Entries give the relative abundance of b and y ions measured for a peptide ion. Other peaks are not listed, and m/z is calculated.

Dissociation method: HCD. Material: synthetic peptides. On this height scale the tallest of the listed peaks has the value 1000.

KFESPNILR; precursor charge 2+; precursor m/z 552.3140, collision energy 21
```text
175.1190 100 <y1+>
276.1707 210 <b2+>
288.2030 30 <y2+>
405.2133 130 <b3+>
488.2665 60 <y8++>
492.2453 80 <b4+>
612.3828 210 <y5+>
699.4148 310 <y6+>
816.4250 20 <b7+>
828.4574 570 <y7+>
929.5091 60 <b8+>
975.5258 1000 <y8+>
```

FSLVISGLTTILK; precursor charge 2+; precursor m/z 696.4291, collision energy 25
```text
147.1128 40 <y1+>
235.1077 130 <b2+>
260.1969 50 <y2+>
348.1918 340 <b3+>
373.2809 20 <y3+>
447.2602 420 <b4+>
473.3026 20 <y9++>
474.3286 50 <y4+>
522.8368 10 <y10++>
560.3442 110 <b5+>
575.3763 60 <y5+>
579.3788 40 <y11++>
647.3763 40 <b6+>
688.4603 40 <y6+>
704.3978 20 <b7+>
745.4818 360 <y7+>
817.4818 10 <b8+>
832.5139 800 <y8+>
945.5979 1000 <y9+>
1044.6664 310 <y10+>
1157.7504 90 <y11+>
1244.7825 30 <y12+>
```

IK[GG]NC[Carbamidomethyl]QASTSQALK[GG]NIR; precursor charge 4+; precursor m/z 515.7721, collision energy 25
```text
175.1190 130 <y1+>
288.2030 50 <y2+>
315.6550 180 <b4++>
322.6956 30 <y4++>
356.2292 100 <b2+>
379.2376 70 <y5++>
379.6843 260 <b5++>
402.2459 190 <y3+>
411.2299 40 <y10+++>
414.7561 60 <y6++>
415.2029 150 <b6++>
458.7189 30 <b7++>
470.2722 200 <b3+>
478.7854 70 <y7++>
522.3015 310 <y8++>
572.8253 310 <y9++>
616.3413 1000 <y10++>
629.3231 30 <b15+++>
630.3028 140 <b4+>
644.3839 280 <y4+>
649.6656 100 <y15+++>
651.8599 750 <y11++>
757.4679 240 <y5+>
828.5050 270 <y6+>
956.5636 70 <y7+>
1043.5956 80 <y8+>
```

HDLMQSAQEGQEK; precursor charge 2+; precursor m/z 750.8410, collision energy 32
```text
147.1128 90 <y1+>
253.0931 1000 <b2+>
276.1554 120 <y2+>
366.1772 430 <b3+>
404.2140 30 <y3+>
461.2354 330 <y4+>
497.2177 270 <b4+>
520.7269 30 <b9++>
590.2780 200 <y5+>
625.2762 240 <b5+>
712.3083 90 <b6+>
718.3366 110 <y6+>
783.3454 110 <b7+>
789.3737 180 <y7+>
876.4058 390 <y8+>
911.4040 140 <b8+>
1004.4644 260 <y9+>
1040.4465 120 <b9+>
1097.4680 60 <b10+>
1135.5048 350 <y10+>
1225.5266 70 <b11+>
1248.5889 440 <y11+>
1354.5692 70 <b12+>
1363.6158 260 <y12+>
```

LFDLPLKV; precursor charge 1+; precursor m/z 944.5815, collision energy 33
```text
246.1812 650 <y2+>
261.1598 160 <b2+>
359.2653 100 <y3+>
376.1867 1000 <b3+>
456.3181 830 <y4+>
489.2708 60 <b4+>
569.4021 150 <y5+>
586.3235 170 <b5+>
684.4291 40 <y6+>
```

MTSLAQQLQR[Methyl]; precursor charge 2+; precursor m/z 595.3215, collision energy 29
```text
189.1346 90 <y1+>
233.0954 150 <b2+>
317.1932 80 <y2+>
320.1275 120 <b3+>
343.7008 10 <y5++>
379.2194 30 <y6++>
430.2773 100 <y3+>
433.2115 40 <b4+>
435.7614 20 <y7++>
479.2774 30 <y8++>
504.2487 10 <b5+>
529.8013 60 <y9++>
558.3358 210 <y4+>
686.3944 470 <y5+>
757.4315 1000 <y6+>
870.5156 160 <y7+>
957.5476 380 <y8+>
1058.5953 100 <y9+>
```